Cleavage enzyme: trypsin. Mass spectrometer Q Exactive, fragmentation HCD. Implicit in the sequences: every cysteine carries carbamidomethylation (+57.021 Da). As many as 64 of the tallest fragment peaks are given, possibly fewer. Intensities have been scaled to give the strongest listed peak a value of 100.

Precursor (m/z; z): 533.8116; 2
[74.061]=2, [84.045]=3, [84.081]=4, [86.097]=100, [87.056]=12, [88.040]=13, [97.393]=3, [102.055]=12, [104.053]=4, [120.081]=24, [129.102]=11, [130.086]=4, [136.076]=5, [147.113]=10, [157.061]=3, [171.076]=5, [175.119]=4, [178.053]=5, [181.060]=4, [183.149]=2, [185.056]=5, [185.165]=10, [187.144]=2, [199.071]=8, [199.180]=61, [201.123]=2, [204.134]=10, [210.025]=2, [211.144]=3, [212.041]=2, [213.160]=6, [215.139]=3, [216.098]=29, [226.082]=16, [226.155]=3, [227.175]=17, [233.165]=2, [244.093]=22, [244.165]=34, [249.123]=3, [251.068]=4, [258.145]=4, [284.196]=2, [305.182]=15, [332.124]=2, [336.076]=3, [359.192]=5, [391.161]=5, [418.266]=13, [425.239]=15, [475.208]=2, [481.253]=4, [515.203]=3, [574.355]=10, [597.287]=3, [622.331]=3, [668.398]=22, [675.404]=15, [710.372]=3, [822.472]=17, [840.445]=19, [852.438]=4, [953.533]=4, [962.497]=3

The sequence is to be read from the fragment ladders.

The precursor ion at m/z 533.8116 carries charge 2+, so its neutral mass is 1065.609 Da.

y ladder, read from the C-terminal end, beginning with water plus a proton (19.018):
y1 147.113: +128.095 = K
y2 244.165: +97.052 = P
y3 359.192: +115.027 = D
y(n) 668.398: +309.206 = an open gap
y(n) 840.445: +172.047 = a gap that could be D + G
y(n) 953.533: +113.088 = L/I
Beyond the last y ion, up to the whole peptide (MH+): 113.08 = L/I

b-ion series, N-terminus onward, starting at 1.007 (a proton):
b2 227.175: +226.168 = tentatively L/I + L/I
b3 284.196: +57.021 = G

b 284.196 plus y 668.398 differs from the neutral mass plus two protons by 115.03 = D

Partial sequence: LLGD[309.206]DPK. Mass does not tell L from I, so L stands for either.

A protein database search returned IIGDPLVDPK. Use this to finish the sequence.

PLV accounts for the 309.206 gap (calc. 309.205).
The whole peptide comes to 1065.607 Da, against 1065.609 measured.

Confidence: almost certain, 99%
Fragment ions: [(84.081, "imm K-17"), (86.097, "imm L/I"), (88.040, "imm D"), (129.102, "y1-18"), (130.086, "y1-17"), (147.113, "y1"), (183.149, "internal PL-28"), (185.165, "internal LV-28"), (199.180, "a2"), (211.144, "internal PL"), (213.160, "internal LV"), (226.155, "y2-18"), (227.175, "b2"), (244.165, "y2"), (284.196, "b3"), (359.192, "y3"), (425.239, "internal DPLV"), (668.398, "y6"), (840.445, "y8"), (953.533, "y9")]
Likely interfering peptide: NEFTGVLTGK (2+), giving y2 204.134, b2 244.093, y3 305.182, b3 391.161, y4 418.266, y6 574.355, y7 675.404, y8 822.472